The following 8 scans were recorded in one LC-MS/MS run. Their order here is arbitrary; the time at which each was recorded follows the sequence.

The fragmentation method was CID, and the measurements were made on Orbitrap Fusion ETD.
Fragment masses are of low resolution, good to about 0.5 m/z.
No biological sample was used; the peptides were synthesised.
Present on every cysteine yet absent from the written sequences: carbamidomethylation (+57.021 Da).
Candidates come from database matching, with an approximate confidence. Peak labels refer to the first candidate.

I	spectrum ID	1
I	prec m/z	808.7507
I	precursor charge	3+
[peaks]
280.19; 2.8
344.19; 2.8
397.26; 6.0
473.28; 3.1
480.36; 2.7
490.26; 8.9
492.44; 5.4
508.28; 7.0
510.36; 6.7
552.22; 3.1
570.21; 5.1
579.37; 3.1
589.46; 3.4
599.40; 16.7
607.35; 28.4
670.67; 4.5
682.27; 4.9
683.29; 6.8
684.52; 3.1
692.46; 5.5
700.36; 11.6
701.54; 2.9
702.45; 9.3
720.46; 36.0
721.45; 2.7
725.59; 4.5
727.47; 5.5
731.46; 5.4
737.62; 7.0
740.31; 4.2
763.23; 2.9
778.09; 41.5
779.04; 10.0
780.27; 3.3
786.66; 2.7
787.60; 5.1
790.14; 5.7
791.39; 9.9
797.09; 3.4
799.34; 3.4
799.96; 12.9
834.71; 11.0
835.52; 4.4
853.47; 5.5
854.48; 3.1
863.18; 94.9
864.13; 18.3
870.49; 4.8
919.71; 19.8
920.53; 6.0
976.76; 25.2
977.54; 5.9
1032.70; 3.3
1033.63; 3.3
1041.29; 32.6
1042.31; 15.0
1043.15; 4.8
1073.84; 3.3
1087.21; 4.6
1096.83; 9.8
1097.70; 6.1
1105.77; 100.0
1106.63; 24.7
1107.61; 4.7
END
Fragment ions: {"y(13)(2+)": 727.47, "y(14)(2+) +T": 778.09, "y(15)(2+) +I": 834.71, "y(16)(2+) +G": 863.18, "y(17)(2+) +L": 919.71, "y(18)(2+) +N": 976.76, "y(19)(2+) +E": 1041.29, "y(20)(2+) +E": 1105.77, "b(3) +TLE": 344.19, "b(4) +E": 473.28, "b(6) +NL": 700.36, "b(8) +GI": 870.49, "b(13)(2+)": 720.46, "b(6)-17": 683.29, "b(8)-17": 853.47, "b(6) 13C": 701.54, "b(8)-17 13C": 854.48}
Top hit: TLEENLGITIQDIGVGKDFM[Oxidation]SK
Assignment confidence: 99%
Alternative assignments: -
Retention time: 46.7 min

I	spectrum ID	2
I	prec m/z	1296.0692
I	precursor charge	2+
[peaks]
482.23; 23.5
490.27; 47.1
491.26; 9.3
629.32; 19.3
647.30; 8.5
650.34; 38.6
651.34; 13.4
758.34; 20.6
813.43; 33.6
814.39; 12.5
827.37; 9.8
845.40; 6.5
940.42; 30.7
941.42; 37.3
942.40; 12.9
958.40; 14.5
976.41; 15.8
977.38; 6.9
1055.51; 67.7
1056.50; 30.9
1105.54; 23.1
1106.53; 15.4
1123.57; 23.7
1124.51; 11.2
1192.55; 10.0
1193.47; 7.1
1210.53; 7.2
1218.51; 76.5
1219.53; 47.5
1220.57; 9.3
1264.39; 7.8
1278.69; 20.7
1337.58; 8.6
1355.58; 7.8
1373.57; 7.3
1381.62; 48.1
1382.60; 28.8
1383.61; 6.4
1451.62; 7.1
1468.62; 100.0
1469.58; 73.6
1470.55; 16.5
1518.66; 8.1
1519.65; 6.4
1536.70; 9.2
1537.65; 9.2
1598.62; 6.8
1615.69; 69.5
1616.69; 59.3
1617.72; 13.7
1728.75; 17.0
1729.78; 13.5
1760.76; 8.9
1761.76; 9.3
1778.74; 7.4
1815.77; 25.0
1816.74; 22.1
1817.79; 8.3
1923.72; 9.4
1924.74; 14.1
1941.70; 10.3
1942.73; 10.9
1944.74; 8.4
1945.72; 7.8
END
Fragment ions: {"y(4)": 490.27, "y(5) +C": 650.34, "y(6) +Y": 813.43, "y(7) +Q": 941.42, "y(8) +N": 1055.51, "y(9) +Y": 1218.51, "y(10) +Y": 1381.62, "y(11) +S": 1468.62, "y(12) +F": 1615.69, "y(13) +L": 1728.75, "y(14) +S": 1815.77, "y(15) +E": 1944.74, "b(6)": 647.30, "b(9) +ESL": 976.41, "b(10) +F": 1123.57, "b(11) +S": 1210.53, "b(12) +Y": 1373.57, "b(13) +Y": 1536.70, "b(15) +NQ": 1778.74, "b(16) +Y": 1941.70, "y(11)-17": 1451.62, "y(12)-17": 1598.62, "b(5)-18": 482.23, "b(6)-18": 629.32, "b(7)-18": 758.34, "b(8)-18": 845.40, "b(9)-18": 958.40, "b(10)-18": 1105.54, "b(11)-18": 1192.55, "b(12)-18": 1355.58, "b(13)-18": 1518.66, "b(15)-18": 1760.76, "b(16)-17": 1924.74, "y(4) 13C": 491.26, "y(5) 13C": 651.34, "y(6) 13C": 814.39, "y(7) 13C": 942.40, "b(9) 13C": 977.38, "y(8) 13C": 1056.50, "b(10)-18 13C": 1106.53, "b(10) 13C": 1124.51, "y(9) 13C": 1219.53, "y(10) 13C": 1382.60, "y(11) 13C": 1469.58, "b(13) 13C": 1537.65, "y(12) 13C": 1616.69, "y(13) 13C": 1729.78, "y(14) 13C": 1816.74, "b(16) 13C": 1942.73, "y(15) 13C": 1945.72}
Top hit: EPAAMFESLFSYYNQYCPAFR
Assignment confidence: 99%
Alternative assignments: -
Retention time: 57.9 min

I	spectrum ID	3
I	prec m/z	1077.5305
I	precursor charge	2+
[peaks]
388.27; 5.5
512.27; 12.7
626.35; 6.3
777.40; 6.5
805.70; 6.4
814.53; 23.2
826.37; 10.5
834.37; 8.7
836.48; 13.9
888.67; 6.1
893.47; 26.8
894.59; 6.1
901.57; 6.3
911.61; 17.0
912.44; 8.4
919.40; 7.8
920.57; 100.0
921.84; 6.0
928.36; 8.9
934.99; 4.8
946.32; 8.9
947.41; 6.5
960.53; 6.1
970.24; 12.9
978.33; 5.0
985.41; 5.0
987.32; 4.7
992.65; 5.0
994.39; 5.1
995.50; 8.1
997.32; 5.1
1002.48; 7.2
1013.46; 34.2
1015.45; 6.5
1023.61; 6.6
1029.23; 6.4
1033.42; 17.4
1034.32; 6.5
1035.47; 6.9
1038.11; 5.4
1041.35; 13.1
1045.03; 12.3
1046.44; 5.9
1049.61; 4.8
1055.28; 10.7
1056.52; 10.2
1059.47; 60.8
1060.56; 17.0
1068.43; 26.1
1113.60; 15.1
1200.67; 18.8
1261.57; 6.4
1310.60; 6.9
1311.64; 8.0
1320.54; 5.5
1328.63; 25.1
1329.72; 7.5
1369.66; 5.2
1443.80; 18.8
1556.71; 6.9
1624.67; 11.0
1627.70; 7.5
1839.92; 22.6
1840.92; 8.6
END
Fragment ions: {"y(4)": 388.27, "y(6) +HT": 626.35, "y(8) +PL": 836.48, "y(9) +G": 893.47, "y(10) +Y": 1056.52, "y(11) +G": 1113.60, "y(12) +S": 1200.67, "y(13) +Q": 1328.63, "y(14) +D": 1443.80, "y(15) +L": 1556.71, "y(16) +A": 1627.70, "y(16)(2+)": 814.53, "y(18) +PD": 1839.92, "y(18)(2+)": 920.57, "y(19)(2+) +V": 970.24, "b(9)": 826.37, "b(11) +QS": 1041.35, "b(13) +GY": 1261.57, "b(19)(2+)": 919.40, "y(13)-18": 1310.60, "y(13)-17": 1311.64, "y(18)-18(2+)": 911.61, "a(11)": 1013.46, "precursor-18(2+)": 1068.43, "y(9) 13C": 894.59, "y(13) 13C": 1329.72, "y(18) 13C": 1840.92}
Top hit: SGAVPDALDQSGYGPLHTAAAR
Assignment confidence: 99%
Alternative assignments: -
Retention time: 33.6 min

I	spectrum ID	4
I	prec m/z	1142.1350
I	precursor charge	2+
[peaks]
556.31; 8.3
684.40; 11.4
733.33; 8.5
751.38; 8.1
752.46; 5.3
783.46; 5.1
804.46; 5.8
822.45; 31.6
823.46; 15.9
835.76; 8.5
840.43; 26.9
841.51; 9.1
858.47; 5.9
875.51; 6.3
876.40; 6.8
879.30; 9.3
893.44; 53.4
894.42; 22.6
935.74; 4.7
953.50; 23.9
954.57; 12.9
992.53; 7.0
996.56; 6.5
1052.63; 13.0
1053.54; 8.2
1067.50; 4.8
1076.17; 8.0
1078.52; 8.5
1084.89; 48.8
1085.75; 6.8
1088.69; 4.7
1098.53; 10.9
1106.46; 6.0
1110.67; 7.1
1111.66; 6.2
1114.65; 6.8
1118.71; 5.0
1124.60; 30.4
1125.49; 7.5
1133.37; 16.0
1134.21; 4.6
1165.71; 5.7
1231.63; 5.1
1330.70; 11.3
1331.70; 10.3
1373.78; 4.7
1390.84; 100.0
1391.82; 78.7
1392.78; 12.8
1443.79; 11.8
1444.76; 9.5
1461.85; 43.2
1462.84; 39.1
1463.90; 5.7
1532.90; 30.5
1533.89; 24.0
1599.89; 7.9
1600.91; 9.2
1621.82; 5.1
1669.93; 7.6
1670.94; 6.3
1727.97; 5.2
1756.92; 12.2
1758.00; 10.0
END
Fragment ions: {"y(5)": 556.31, "y(6) +Q": 684.40, "y(7) +V": 783.46, "y(8) +G": 840.43, "y(9) +L": 953.50, "y(10) +V": 1052.63, "y(11) +L": 1165.71, "y(13) +PQ": 1390.84, "y(14) +A": 1461.85, "y(15) +A": 1532.90, "y(16) +H": 1669.93, "y(16)(2+)": 835.76, "y(17) +S": 1756.92, "y(17)(2+)": 879.30, "y(18)(2+) +I": 935.74, "y(21)(2+) +GQI": 1084.89, "b(7)": 751.38, "b(8) +A": 822.45, "b(9) +A": 893.44, "b(11) +PQ": 1118.71, "b(12) +L": 1231.63, "b(13) +V": 1330.70, "b(14) +L": 1443.79, "b(16) +GV": 1599.89, "b(17) +Q": 1727.97, "y(13)-17": 1373.78, "b(7)-18": 733.33, "b(8)-18": 804.46, "b(9)-18": 875.51, "b(9)-17": 876.40, "precursor-18(2+)": 1133.37, "y(8) 13C": 841.51, "b(9) 13C": 894.42, "y(9) 13C": 954.57, "y(10) 13C": 1053.54, "b(13) 13C": 1331.70, "y(13) 13C": 1391.82, "b(14) 13C": 1444.76, "y(14) 13C": 1462.84, "y(15) 13C": 1533.89, "b(16) 13C": 1600.91, "y(16) 13C": 1670.94, "y(17) 13C": 1758.00}
Top hit: DGQIISHAAPQLVLGVQGPNLR
Assignment confidence: 99%
Alternative assignments: -
Retention time: 42.3 min

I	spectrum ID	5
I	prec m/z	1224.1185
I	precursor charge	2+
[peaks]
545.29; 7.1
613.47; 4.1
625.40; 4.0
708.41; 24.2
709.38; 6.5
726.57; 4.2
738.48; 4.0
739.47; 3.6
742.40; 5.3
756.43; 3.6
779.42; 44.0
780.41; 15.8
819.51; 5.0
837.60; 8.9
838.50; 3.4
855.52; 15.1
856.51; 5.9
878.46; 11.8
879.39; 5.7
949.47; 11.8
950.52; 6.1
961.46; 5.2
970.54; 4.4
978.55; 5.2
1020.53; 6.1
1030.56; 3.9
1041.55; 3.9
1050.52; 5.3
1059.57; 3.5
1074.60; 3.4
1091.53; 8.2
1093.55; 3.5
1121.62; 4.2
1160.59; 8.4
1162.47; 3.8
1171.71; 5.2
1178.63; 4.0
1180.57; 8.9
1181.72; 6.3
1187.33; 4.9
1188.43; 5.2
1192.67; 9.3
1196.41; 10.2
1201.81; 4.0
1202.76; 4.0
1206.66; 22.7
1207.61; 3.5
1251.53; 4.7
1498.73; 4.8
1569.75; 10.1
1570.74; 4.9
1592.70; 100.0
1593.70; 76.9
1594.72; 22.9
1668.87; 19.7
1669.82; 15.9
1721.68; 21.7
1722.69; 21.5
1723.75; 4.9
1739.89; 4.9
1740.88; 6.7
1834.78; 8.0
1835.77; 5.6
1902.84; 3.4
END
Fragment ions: {"y(4)": 545.29, "y(6) +AY": 779.42, "y(7) +V": 878.46, "y(8) +A": 949.47, "y(9) +A": 1020.53, "y(10) +A": 1091.53, "y(11) +C": 1251.53, "y(14) +PED": 1592.70, "y(15) +E": 1721.68, "y(16) +L": 1834.78, "b(6)": 613.47, "b(7) +L": 726.57, "b(8) +E": 855.52, "b(14)": 1498.73, "b(15) +A": 1569.75, "b(16) +V": 1668.87, "b(17) +A": 1739.89, "b(18) +Y": 1902.84, "b(8)-18": 837.60, "b(11)-18": 1178.63, "b(7)-18 or y(5)": 708.41, "y(6) 13C": 780.41, "b(8) 13C": 856.51, "y(7) 13C": 879.39, "y(8) 13C": 950.52, "b(15) 13C": 1570.74, "y(14) 13C": 1593.70, "b(16) 13C": 1669.82, "y(15) 13C": 1722.69, "y(16) 13C": 1835.77}
Top hit: IVSSLLLEPEDCAAAVAYCLPR
Assignment confidence: 99%
Alternative assignments: -
Retention time: 51.3 min

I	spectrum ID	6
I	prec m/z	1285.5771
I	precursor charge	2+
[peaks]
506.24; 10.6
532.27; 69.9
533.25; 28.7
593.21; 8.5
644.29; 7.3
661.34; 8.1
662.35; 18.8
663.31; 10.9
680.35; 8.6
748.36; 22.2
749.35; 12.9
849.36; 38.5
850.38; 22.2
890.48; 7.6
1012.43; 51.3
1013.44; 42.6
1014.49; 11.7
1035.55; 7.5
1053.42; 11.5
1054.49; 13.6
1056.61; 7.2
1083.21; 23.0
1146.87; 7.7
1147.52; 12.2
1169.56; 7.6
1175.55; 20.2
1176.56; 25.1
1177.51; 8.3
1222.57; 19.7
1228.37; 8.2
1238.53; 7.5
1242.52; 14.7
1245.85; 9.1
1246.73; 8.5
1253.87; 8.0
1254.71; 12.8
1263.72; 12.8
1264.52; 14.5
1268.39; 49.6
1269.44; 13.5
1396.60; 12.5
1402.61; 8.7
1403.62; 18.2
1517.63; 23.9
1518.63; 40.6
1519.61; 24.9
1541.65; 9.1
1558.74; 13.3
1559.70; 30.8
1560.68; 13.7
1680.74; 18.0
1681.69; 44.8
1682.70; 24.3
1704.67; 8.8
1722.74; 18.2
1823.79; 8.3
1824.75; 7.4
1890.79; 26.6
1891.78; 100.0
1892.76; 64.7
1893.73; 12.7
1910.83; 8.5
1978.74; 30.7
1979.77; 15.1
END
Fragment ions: {"y(4)": 532.27, "y(5) +E": 661.34, "y(6) +S": 748.36, "y(7) +T": 849.36, "y(8) +Y": 1012.43, "y(9) +Y": 1175.55, "y(11) +IN": 1402.61, "y(12) +D": 1517.63, "y(13) +Y": 1680.74, "y(15) +PI": 1890.79, "y(19)(2+)": 1146.87, "y(20)(2+) +Y": 1228.37, "b(4)": 506.24, "b(5) +S": 593.21, "b(6) +S": 680.35, "b(8) +PI": 890.48, "b(9) +Y": 1053.42, "b(13)": 1558.74, "y(5)-17": 644.29, "b(6)-18": 662.35, "b(9)-18": 1035.55, "b(11)-17": 1264.52, "b(13)-17": 1541.65, "b(14)-17": 1704.67, "b(16)-18": 1891.78, "y(4) 13C": 533.25, "y(7) 13C": 850.38, "b(16)-18 13C": 1892.76}
Top hit: DYQVSSPIYDINYYTSEPCQK
Assignment confidence: 99%
Alternative assignments: -
Retention time: 43.3 min

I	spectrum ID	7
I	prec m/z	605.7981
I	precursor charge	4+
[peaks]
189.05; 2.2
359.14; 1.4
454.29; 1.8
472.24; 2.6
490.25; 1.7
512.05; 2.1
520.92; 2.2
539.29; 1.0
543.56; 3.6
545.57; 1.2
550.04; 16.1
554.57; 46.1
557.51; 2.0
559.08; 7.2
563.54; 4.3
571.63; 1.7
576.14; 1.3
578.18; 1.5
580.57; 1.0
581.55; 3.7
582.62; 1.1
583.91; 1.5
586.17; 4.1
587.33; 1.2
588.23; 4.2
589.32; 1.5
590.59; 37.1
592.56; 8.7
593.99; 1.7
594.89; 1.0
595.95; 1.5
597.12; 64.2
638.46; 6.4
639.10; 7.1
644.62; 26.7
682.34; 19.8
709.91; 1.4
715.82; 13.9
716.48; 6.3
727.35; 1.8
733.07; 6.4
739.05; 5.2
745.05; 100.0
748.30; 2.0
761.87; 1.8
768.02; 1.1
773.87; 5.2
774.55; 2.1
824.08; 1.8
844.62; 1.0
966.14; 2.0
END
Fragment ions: {"y(17)(3+)": 644.62, "y(18)(3+) +I": 682.34, "y(20)(3+) +ST": 745.05, "y(21)(3+) +S": 773.87, "b(2) +TS": 189.05, "b(5)-18": 472.24, "y(19)(3+) or b(20)(3+)": 715.82}
Top hit: TSSTIQDQFHSAAKNLQAESEK
Assignment confidence: 99%
Alternative assignments: -
Retention time: 32.0 min

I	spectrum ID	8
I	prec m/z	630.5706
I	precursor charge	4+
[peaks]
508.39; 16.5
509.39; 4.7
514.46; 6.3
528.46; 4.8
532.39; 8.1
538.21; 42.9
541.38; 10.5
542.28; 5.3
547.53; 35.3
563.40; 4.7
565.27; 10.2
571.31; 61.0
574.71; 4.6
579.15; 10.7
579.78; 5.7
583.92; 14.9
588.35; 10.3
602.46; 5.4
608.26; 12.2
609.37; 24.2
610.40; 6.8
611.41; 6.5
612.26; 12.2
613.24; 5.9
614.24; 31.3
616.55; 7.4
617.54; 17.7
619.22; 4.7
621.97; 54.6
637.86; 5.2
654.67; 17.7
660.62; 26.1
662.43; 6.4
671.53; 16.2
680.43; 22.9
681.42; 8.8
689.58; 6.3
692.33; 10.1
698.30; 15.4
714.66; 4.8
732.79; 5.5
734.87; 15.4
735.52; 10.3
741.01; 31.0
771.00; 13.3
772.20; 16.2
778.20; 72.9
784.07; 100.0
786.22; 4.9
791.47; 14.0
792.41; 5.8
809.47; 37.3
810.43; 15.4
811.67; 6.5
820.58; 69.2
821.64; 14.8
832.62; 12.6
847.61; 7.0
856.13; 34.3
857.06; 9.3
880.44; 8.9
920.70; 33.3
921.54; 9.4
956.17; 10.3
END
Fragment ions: {"y(4)": 508.39, "y(5) +T": 609.37, "y(6) +A": 680.43, "y(7) +E": 809.47, "y(8) +A": 880.44, "y(12)(2+)": 689.58, "y(19)(3+)": 741.01, "y(20)(3+) +E": 784.07, "b(5)": 541.38, "b(13)(2+)": 771.00, "b(14)(2+) +V": 820.58, "b(15)(2+) +A": 856.13, "b(15)(3+)": 571.31, "b(16)(2+) +E": 920.70, "b(16)(3+)": 614.24, "b(17)(2+) +A": 956.17, "y(6)-18": 662.43, "y(7)-18": 791.47, "b(14)(3+) or y(10)(2+)": 547.53, "y(4) 13C": 509.39, "y(5) 13C": 610.40, "y(6) 13C": 681.42, "y(7) 13C": 810.43}
Top hit: GLEQIERDNSFHNVAEATFTLK
Assignment confidence: 99%
Alternative assignments: -
Retention time: 39.9 min